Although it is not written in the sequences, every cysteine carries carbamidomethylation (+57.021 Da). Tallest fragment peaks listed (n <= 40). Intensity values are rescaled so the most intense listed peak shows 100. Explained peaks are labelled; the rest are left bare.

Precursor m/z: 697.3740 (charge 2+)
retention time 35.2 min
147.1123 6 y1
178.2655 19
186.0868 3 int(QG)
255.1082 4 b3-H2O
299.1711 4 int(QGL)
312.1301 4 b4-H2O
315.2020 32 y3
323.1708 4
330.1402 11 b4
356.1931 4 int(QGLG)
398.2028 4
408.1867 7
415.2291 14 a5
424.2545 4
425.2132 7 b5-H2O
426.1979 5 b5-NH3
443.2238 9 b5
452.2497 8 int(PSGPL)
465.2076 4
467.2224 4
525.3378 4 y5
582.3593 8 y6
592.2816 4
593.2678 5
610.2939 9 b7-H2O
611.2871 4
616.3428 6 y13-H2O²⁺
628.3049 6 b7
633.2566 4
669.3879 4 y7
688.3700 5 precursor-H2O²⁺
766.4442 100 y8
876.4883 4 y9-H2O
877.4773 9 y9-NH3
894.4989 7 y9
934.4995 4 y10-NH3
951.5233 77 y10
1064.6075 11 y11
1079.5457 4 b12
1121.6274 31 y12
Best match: GSQGLGQPSGPLPAK
Reliability: secure, 99%
PTMs: none; Elemental formula: C60H100N18O20; Theoretical neutral mass: 1392.7361 Da; Mass error: -1.9 ppm; Bond coverage: 10 of 14; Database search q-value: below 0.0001

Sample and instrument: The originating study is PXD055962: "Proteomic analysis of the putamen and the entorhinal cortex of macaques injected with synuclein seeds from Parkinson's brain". Sample conditions: organism: Papio (baboon). Proteolytic enzyme: trypsin. Data were collected with HCD fragmentation on Orbitrap Fusion Lumos.